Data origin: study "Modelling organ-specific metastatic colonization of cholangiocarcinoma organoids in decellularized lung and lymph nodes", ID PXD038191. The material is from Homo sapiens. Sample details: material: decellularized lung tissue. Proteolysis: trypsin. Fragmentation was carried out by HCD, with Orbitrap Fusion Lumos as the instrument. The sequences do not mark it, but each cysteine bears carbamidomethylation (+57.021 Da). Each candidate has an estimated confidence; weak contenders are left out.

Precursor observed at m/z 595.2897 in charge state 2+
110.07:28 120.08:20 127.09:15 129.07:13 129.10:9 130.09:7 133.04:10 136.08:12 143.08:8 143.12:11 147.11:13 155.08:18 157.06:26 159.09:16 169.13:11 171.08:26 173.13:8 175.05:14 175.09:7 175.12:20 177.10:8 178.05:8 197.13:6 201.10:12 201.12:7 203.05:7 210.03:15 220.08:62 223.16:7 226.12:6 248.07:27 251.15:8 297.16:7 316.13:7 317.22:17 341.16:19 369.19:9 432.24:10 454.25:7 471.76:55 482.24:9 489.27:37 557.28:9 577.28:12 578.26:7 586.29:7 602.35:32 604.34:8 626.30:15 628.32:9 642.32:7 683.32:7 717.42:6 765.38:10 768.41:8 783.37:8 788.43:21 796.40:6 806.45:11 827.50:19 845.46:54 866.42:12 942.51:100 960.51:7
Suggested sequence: CSPGWIGDGIK, firm
Chemical formula: C52H80N14O16S; Theoretical neutral mass: 1188.5597 Da; Precursor error: +4.3 ppm; Cleavages seen: 8 of 10; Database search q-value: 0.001; Protein: Fibrillin-1 (FBN1, P35555); Residues: 1350-1360; Species: Homo sapiens; Order not fixed by the main ion series: C1-S2, G9-I10
What each peak is:
110.07 28 unknown
120.08 20 unknown
127.09 15 internal PG-CO
129.07 13 unknown
129.10 9 y1-H2O
130.09 7 y1-NH3
133.04 10 a1
136.08 12 unknown
143.08 8 unknown
143.12 11 unknown
147.11 13 y1
155.08 18 internal PG
157.06 26 unknown
159.09 16 immonium W
169.13 11 unknown
171.08 26 unknown
173.13 8 unknown
175.05 14 unknown
175.09 7 unknown
175.12 20 unknown
177.10 8 unknown
178.05 8 unknown
197.13 6 unknown
201.10 12 unknown
201.12 7 unknown
203.05 7 unknown
210.03 15 unknown
220.08 62 a2
223.16 7 unknown
226.12 6 unknown
248.07 27 b2
251.15 8 unknown
297.16 7 unknown
316.13 7 unknown
317.22 17 y3
341.16 19 internal PGW
369.19 9 unknown
432.24 10 y4
454.25 7 internal PGWI
471.76 55 y9++
482.24 9 unknown
489.27 37 y5
557.28 9 unknown
577.28 12 unknown
578.26 7 unknown
586.29 7 unknown
602.35 32 y6
604.34 8 unknown
626.30 15 internal PGWIGD
628.32 9 unknown
642.32 7 unknown
683.32 7 unknown
717.42 6 unknown
765.38 10 unknown
768.41 8 unknown
783.37 8 unknown
788.43 21 y7
796.40 6 unknown
806.45 11 unknown
827.50 19 unknown
845.46 54 y8
866.42 12 unknown
942.51 100 y9
960.51 7 unknown